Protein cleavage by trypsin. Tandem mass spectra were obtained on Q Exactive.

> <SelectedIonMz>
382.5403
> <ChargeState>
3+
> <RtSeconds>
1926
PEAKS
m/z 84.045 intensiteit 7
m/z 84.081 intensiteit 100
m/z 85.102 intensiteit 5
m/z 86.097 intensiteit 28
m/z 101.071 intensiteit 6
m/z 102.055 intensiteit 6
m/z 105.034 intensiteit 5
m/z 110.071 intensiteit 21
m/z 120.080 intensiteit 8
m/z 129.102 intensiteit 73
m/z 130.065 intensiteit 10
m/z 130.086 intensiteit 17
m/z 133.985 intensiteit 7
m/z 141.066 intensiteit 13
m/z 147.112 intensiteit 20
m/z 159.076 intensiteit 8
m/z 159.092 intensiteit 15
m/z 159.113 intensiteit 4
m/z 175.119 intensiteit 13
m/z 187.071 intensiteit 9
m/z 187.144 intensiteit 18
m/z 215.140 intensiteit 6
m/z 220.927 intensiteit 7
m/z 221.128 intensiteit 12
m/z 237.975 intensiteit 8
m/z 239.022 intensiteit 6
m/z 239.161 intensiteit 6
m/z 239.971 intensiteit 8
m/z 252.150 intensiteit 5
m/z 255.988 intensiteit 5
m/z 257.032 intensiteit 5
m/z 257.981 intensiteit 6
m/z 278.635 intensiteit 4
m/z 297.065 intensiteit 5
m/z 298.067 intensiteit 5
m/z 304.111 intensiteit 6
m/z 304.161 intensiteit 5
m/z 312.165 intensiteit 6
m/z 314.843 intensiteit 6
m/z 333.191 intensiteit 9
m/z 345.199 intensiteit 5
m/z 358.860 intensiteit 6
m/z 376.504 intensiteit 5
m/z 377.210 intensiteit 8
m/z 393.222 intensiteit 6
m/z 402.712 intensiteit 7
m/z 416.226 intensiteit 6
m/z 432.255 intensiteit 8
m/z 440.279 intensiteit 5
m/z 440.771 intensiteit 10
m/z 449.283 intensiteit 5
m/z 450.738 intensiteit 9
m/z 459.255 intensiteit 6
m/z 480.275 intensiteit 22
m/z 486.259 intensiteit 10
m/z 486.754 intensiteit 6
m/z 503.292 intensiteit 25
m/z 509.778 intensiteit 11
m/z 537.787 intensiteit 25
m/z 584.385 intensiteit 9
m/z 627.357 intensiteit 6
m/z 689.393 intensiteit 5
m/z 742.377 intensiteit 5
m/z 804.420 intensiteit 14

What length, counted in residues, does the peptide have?
9 residues in total.

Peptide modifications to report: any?
No.

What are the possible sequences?
- ADKRVNEWK | 99%

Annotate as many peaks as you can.
84.045 [immonium E-H2O], 84.081 [immonium K-NH3], 102.055 [immonium E], 129.102 [y(1)-H2O], 130.086 [y(1)-NH3], 147.112 [y(1)], 159.076 [a(2)], 159.092 [immonium W], 187.071 [b(2)], 333.191 [y(2)], 358.860 [y(8)^3], 416.226 [y(6)^2], 480.275 [y(7)^2], 537.787 [y(8)^2]
Probable co-eluting peptide: KTLDSVAKER, 3+, precursor 382.89. Ions: 175.119 [y(1)], 304.161 [y(2)], 432.255 [y(3)], 503.292 [y(4)], 689.393 [y(6)], 804.420 [y(7)]